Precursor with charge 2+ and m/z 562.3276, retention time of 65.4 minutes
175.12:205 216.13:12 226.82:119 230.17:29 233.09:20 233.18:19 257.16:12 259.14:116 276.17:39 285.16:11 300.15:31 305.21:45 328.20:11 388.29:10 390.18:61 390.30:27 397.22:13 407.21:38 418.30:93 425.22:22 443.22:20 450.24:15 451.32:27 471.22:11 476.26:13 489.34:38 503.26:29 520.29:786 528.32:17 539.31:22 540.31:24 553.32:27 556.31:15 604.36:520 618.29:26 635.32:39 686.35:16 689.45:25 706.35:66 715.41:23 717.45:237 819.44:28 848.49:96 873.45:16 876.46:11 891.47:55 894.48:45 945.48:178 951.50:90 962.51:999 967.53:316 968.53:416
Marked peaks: {"175.12": "y1 +R", "276.17": "y2 +T", "407.21": "y3 +M", "520.29": "y4 +I", "635.32": "y5 +D", "706.35": "y6 +A", "418.30": "b1 +[TMTpro]-L", "489.34": "b2 +A", "604.36": "b3 +D", "717.45": "b4 +I", "848.49": "b5 +M", "259.14": "y2-NH3", "390.18": "y3-NH3", "503.26": "y4-NH3", "618.29": "y5-NH3", "390.30": "a1", "689.45": "a4", "553.32": "precursor-H2O^2", "233.09": "internal MT", "300.15": "internal ADI", "305.21": "intact tag"}
Candidate: [TMTpro]-LADIMTR
Reliability: confident, 99%
Runners-up: -
Modifications: a TMTpro tag on the N-terminus; Formula: C42[13C]7H87N11[15N]2O14S; Precursor mass error: +1.3 ppm; Intensity explained: 50%; Bonds covered: 6 of 6; From protein: L-glutamate gamma-semialdehyde dehydrogenase (putA, Q6MNK1); Observed mass: 1122.641 Da

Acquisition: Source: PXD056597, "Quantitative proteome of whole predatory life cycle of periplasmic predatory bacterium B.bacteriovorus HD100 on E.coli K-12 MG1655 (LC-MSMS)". In terms of species, the sample is from Bdellovibrio bacteriovorus HD100. Recorded for this sample: strain: HD100 and K-12 MG1655; material: cell pellet; genotype: wild type; medium: Ca/HEPES buffer. Proteins were digested with trypsin. Mass spectrometer: Orbitrap Fusion Lumos.